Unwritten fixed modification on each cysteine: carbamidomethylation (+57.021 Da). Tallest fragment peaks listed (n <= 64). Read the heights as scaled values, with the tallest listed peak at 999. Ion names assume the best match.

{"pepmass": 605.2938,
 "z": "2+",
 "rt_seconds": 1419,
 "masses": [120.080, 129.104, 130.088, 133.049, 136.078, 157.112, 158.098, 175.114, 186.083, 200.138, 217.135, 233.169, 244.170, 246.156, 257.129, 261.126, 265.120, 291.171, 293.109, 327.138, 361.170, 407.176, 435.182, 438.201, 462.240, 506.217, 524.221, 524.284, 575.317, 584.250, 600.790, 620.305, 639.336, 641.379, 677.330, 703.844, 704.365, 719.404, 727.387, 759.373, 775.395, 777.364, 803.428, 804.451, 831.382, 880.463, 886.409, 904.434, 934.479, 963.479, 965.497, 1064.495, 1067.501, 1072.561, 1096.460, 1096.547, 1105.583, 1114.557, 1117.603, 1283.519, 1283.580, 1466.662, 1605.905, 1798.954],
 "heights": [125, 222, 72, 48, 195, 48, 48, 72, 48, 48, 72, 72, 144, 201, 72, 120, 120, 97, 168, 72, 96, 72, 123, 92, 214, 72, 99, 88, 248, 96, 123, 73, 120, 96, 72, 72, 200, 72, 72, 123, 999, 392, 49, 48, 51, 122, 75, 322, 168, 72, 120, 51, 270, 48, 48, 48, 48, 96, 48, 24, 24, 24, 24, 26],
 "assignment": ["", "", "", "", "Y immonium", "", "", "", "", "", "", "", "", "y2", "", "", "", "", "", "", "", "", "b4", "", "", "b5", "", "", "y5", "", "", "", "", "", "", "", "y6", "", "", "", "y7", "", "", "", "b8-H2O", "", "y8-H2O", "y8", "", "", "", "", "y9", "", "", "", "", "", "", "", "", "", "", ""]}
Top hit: AAYEAELTDAR
How sure: 99%
Chemical formula: C51H80N14O20
Monoisotopic mass: 1208.5673 Da
Organism: Cyprinus carpio
Neutral mass: 1208.573 Da

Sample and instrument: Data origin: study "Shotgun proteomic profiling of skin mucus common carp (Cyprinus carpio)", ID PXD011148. This sample is of Cyprinus carpio origin. The sample: material: skin mucus; treatment: Ichthyophthirius multifiliis exposure by cohabitation; time: 1 day post-exposure; group: exposed 1 day. Proteolytic enzyme: trypsin. Measured on TripleTOF 5600.